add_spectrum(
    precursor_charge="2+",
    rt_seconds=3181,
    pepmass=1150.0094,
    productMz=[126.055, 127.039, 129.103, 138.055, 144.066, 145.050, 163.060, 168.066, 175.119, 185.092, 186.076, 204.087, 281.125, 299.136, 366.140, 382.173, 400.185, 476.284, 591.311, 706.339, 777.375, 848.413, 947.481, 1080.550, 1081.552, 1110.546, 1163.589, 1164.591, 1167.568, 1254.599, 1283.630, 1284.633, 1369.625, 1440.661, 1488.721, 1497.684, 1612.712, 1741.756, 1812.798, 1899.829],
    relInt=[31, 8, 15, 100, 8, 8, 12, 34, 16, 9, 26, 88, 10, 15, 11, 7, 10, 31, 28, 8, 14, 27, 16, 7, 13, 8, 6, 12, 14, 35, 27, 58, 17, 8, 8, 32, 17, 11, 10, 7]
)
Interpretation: PSNTSAEDGADSGYVAADDTLSR
Probability correct: 99%
Chemical formula: C92H143N27O42 | Calculated monoisotopic mass: 2297.9884 Da | Mass error: +6.9 ppm | Share of listed intensity explained: 43% | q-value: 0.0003 | Order not fixed by the main ion series: P1-S2, T20-S22
Matched peaks:
  175.119 y1
  476.284 y4
  591.311 y5
  706.339 y6
  777.375 y7
  848.413 y8
  947.481 y9
  1110.546 y10
  1167.568 y11
  1254.599 y12
  1369.625 y13
  1440.661 y14
  1497.684 y15
  1612.712 y16
  1741.756 y17
  1812.798 y18
  1899.829 y19
  185.092 b2
  299.136 b3
  400.185 b4
  281.125 b3-H2O
  382.173 b4-H2O

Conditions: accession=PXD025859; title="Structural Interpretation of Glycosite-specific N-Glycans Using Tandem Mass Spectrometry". The sample: organism: Mus musculus; material: brain; treatment: sialidase. Peptides were generated by digestion with trypsin. Instrument and fragmentation method: Orbitrap Fusion Lumos, HCD.